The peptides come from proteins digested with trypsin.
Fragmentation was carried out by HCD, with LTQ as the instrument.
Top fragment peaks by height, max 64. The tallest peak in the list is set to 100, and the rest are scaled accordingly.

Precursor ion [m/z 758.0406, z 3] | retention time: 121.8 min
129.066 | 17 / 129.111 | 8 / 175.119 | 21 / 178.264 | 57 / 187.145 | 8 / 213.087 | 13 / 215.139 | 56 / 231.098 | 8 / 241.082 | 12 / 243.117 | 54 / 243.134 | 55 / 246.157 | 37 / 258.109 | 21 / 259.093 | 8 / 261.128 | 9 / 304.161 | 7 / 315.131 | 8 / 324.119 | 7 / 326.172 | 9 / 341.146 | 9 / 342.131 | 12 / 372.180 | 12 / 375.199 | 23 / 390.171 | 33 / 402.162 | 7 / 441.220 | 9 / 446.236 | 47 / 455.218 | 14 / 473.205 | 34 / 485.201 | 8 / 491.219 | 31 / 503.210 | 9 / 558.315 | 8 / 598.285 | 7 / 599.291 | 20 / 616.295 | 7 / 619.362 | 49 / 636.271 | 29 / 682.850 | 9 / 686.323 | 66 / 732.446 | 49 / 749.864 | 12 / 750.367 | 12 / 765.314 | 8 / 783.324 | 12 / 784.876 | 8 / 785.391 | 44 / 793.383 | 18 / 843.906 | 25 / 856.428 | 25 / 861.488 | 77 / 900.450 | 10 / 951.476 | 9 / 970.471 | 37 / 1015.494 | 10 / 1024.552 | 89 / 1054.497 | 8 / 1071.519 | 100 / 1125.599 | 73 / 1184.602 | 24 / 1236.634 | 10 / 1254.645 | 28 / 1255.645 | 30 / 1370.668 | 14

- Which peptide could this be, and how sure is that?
  LEETLTSGADAITNAVSGTHER
P(correct): 99%

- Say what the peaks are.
  175.119: y1
215.139: a2
243.134: b2
258.109: internal ADA
304.161: y2
315.131: internal GADA
372.180: b3
441.220: y3
455.218: b4-H2O
599.291: y5
686.323: y6
749.864: y15++
750.367: y15++ 13C
784.876: y16-NH3++
785.391: y7
793.383: y16++
843.906: y17++
856.428: y8
900.450: y18++
970.471: y9
1015.494: y20++
1054.497: y10-NH3
1071.519: y10
1184.602: y11
1255.645: y12
1370.668: y13

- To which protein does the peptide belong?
  Hypothetical conserved protein (RHE_CH02340, Q2K7R6), residues 1037 to 1058.

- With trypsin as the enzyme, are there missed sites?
  There are none.